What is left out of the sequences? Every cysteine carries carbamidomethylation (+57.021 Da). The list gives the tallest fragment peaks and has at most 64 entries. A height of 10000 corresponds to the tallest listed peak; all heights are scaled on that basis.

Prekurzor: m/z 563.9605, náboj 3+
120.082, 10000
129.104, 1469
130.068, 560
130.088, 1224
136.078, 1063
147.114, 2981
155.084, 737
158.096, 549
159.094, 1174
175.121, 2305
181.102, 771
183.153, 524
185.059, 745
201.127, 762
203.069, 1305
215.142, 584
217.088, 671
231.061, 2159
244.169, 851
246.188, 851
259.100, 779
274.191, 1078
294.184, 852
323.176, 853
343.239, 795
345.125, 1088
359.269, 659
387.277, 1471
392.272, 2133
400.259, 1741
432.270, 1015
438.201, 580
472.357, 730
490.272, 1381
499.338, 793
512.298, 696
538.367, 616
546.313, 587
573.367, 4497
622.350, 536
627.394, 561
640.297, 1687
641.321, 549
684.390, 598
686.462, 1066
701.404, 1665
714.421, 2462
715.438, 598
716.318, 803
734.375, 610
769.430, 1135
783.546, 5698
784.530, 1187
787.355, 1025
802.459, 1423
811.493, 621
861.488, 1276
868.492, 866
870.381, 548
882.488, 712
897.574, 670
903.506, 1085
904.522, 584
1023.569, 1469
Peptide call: MPPQDAFTTQWLVR (90%)
Formula: C77H116N20O21S
Monoisotopic mass: 1688.8345 Da
Mass error: +14.9 ppm
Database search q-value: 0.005
Precursor neutral mass: 1688.860 Da
Ions assigned:
120.082, 10000 F immonium
129.104, 1469 n/a
130.068, 560 n/a
130.088, 1224 n/a
136.078, 1063 n/a
147.114, 2981 n/a
155.084, 737 n/a
158.096, 549 y1-NH3
159.094, 1174 W immonium
175.121, 2305 y1
181.102, 771 n/a
183.153, 524 n/a
185.059, 745 n/a
201.127, 762 n/a
203.069, 1305 n/a
215.142, 584 n/a
217.088, 671 n/a
231.061, 2159 n/a
244.169, 851 n/a
246.188, 851 n/a
259.100, 779 n/a
274.191, 1078 y2
294.184, 852 n/a
323.176, 853 internal PPQ
343.239, 795 n/a
345.125, 1088 n/a
359.269, 659 n/a
387.277, 1471 y3
392.272, 2133 n/a
400.259, 1741 n/a
432.270, 1015 n/a
438.201, 580 internal PPQD
472.357, 730 n/a
490.272, 1381 n/a
499.338, 793 n/a
512.298, 696 n/a
538.367, 616 n/a
546.313, 587 n/a
573.367, 4497 n/a
622.350, 536 n/a
627.394, 561 n/a
640.297, 1687 n/a
641.321, 549 n/a
684.390, 598 y5-NH3
686.462, 1066 n/a
701.404, 1665 n/a
714.421, 2462 n/a
715.438, 598 n/a
716.318, 803 n/a
734.375, 610 n/a
769.430, 1135 n/a
783.546, 5698 n/a
784.530, 1187 n/a
787.355, 1025 b7
802.459, 1423 y6
811.493, 621 n/a
861.488, 1276 n/a
868.492, 866 n/a
870.381, 548 n/a
882.488, 712 n/a
897.574, 670 n/a
903.506, 1085 n/a
904.522, 584 n/a
1023.569, 1469 n/a

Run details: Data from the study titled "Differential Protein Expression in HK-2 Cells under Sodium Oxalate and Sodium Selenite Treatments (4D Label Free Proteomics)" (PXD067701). The sample analysed here came from Homo sapiens. Recorded for this sample: strain: HK-2; material: cells. Protein cleavage by trypsin. Acquisition details: instrument Q Exactive, fragmentation HCD.